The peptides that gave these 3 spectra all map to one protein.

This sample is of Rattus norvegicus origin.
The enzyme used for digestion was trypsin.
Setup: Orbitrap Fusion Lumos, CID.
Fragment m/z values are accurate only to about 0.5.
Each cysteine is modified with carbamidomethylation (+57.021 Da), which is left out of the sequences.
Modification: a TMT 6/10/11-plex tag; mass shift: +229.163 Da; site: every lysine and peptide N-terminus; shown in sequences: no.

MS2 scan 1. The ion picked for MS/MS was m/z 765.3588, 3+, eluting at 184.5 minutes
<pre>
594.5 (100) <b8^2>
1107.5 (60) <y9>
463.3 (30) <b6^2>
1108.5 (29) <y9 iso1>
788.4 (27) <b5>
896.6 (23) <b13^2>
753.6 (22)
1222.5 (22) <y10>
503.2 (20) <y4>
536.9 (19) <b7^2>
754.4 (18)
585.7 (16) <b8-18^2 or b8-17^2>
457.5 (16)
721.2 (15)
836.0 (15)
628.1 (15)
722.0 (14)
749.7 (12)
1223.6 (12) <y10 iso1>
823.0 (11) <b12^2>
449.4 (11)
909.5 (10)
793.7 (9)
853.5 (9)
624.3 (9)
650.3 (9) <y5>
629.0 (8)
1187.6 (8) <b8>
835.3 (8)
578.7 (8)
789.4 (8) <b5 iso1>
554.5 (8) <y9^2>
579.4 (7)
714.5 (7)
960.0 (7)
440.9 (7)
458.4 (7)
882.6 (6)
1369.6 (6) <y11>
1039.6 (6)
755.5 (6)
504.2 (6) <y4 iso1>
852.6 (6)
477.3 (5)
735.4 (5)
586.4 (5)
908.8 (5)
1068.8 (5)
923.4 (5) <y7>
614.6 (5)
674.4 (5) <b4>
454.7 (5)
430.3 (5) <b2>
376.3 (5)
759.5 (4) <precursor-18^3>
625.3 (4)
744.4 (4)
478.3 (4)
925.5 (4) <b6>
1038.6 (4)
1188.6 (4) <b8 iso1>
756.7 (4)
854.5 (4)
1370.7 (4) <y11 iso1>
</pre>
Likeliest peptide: EAPFNHFDPSCLFPACR (very high, 99%)

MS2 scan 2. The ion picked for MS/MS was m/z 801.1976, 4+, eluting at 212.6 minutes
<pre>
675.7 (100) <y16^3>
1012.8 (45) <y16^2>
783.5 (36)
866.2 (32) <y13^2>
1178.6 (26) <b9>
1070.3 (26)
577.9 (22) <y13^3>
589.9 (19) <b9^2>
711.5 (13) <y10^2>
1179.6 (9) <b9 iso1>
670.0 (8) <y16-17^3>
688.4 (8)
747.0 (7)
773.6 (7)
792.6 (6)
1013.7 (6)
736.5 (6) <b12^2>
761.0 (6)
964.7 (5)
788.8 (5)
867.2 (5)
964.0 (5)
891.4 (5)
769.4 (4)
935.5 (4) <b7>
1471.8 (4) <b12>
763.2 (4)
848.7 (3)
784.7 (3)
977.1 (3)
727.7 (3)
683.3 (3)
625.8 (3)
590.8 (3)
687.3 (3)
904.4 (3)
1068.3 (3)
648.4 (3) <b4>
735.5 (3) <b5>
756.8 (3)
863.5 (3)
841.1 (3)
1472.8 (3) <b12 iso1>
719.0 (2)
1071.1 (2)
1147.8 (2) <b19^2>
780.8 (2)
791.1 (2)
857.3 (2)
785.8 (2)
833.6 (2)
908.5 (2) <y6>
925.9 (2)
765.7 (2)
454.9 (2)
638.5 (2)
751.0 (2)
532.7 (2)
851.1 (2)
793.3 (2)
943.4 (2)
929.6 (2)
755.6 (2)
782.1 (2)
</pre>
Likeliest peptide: SLFASAENEPPVPLVGNWRPPQPIK (very high, 99%)

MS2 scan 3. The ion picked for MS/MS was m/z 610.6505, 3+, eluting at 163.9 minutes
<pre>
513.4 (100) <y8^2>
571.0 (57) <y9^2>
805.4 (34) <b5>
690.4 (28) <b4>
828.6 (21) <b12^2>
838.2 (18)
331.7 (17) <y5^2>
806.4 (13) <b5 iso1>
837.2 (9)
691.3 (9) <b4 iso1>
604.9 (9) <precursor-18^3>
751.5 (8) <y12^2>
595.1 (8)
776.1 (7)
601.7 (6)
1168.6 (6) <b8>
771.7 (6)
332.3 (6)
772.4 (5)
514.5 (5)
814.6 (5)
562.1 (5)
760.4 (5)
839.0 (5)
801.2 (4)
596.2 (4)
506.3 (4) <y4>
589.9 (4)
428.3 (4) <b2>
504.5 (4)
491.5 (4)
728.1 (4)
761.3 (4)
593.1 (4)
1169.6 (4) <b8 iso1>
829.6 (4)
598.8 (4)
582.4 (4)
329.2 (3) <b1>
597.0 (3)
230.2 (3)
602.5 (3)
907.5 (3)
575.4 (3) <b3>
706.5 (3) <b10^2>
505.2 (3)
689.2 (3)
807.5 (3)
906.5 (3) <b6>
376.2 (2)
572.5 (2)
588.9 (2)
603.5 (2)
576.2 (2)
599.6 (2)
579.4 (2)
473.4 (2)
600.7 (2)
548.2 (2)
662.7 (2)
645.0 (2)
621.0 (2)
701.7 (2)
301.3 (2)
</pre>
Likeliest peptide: VVFDDTFDRSMLR (very high, 99%)

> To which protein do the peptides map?
Carbonic anhydrase 3 (Ca3, P14141).

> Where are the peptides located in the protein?
VVFDDTFDRSMLR (68-80), EAPFNHFDPSCLFPACR (172-188), SLFASAENEPPVPLVGNWRPPQPIK (227-251).

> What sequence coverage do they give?
The peptides include 55 of the 260 residues of the protein (21%).